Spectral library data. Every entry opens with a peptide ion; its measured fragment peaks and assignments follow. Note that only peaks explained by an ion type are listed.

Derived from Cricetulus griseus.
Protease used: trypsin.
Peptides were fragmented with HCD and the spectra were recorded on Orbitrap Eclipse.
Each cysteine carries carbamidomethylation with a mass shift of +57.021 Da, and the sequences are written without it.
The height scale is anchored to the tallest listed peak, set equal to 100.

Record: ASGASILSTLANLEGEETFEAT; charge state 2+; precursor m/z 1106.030
277.118 : 100.0 int FE
469.240 : 79.3 b6-H2O
487.250 : 76.1 b6
600.335 : 73.2 b7
582.326 : 59.6 b7-H2O
883.499 : 56.5 b10-H2O
249.124 : 50.0 int TF
1199.651 : 48.2 b13
449.207 : 44.2 y4-H2O
378.163 : 43.8 int ETF
770.404 : 41.1 b9-H2O
348.155 : 40.7 int FEA
221.129 : 39.4 int TF-CO
173.092 : 32.1 y2-H2O
972.526 : 31.9 b11
954.525 : 29.3 b11-H2O
187.071 : 28.5 int EG
259.139 : 26.4 a4
320.145 : 26.1 y3
1328.694 : 25.7 b14
201.087 : 24.8 int EA
356.156 : 24.4 b5-H2O
467.215 : 22.3 y4
1068.571 : 22.0 b12-H2O
572.337 : 21.2 a7
1086.563 : 21.1 b12
669.366 : 21.0 b8-H2O
287.135 : 20.9 b4
316.113 : 20.5 int EGE
374.167 : 19.9 b5
901.491 : 19.7 b10
216.097 : 19.3 b3
459.257 : 19.0 a6
445.158 : 17.9 int EGEE
Probability correct: 0.99